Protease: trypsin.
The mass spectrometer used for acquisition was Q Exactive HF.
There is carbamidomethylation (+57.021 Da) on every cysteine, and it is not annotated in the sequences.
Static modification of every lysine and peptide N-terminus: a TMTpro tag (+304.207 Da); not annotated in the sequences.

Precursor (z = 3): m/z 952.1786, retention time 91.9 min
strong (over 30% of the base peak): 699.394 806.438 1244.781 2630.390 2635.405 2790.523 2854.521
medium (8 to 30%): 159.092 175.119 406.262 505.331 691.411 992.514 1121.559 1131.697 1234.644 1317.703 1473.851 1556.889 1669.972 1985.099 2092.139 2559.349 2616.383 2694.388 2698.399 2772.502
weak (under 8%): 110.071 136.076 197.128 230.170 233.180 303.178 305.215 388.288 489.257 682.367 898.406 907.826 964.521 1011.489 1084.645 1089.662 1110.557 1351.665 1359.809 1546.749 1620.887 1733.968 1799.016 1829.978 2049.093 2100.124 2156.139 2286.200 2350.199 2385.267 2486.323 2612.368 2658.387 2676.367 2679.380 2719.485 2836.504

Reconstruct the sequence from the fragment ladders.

The precursor m/z of 952.1786 at charge 3+ translates to a neutral mass of 2853.514 Da.

y series, read from the C-terminus, beginning at water plus a proton (19.018):
y1 175.119: +156.101 = R
y2 303.178: +128.059 = Q
y3 489.257: +186.079 = W
y5 699.394: +210.137 = a gap that could be L/I + P
y6 1131.697: +432.303 = K(+304.21)
y7 1244.781: +113.084 = L/I
y8 1359.809: +115.028 = D
y9 1473.851: +114.042 = N
y10 1620.887: +147.036 = M(+15.99)
y11 1733.968: +113.081 = L/I
y13 2049.093: +315.125 = a gap that could be E + W
y15 2350.199: +301.106 = a gap that could be D + W
From the final y ion to the whole peptide (MH+): 504.32 = a gap that could be L/I + S, or T + V, after taking off the terminal +304.21

b ladder (N-terminus first), start = proton (1.007):
b1 406.262: +405.255 = T with the terminal +304.21
b2 505.331: +99.069 = V
b3 691.411: +186.080 = W
b4 806.438: +115.027 = D
b5 992.514: +186.076 = W
b6 1121.559: +129.045 = E
b7 1234.644: +113.085 = L/I
b 2156.139: +921.495 = an open gap

From these steps alone: TVWDWELM(ox)NDLK<gap 210.137>WQR. Read L as L or I.

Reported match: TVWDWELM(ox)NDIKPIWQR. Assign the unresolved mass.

210.137 Da is PI, whose residues add up to 210.137.
Whole peptide: calculated 2853.513 Da, measured 2853.514.

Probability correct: 0.99
What each peak is:
ion	m/z
Imm-W	159.092
y1	175.119
y2	303.178
tag ion	305.215
b1	406.262
y3	489.257
b2	505.331
y5-NH3	682.367
b3	691.411
y5	699.394
b4	806.438
a5	964.521
b5	992.514
b6	1121.559
y6	1131.697
b7	1234.644
y7	1244.781
y8	1359.809
y9	1473.851
b10-CH4SO	1546.749
y10-CH4SO	1556.889
y10	1620.887
y11-CH4SO	1669.972
y11	1733.968
y12-CH4SO	1799.016
y13-CH4SO	1985.099
y13	2049.093
b12-CH4SO	2092.139
y14-CH4SO	2100.124
b12	2156.139
y15-CH4SO	2286.200
y15	2350.199
y16-CH4SO	2385.267
p	2854.521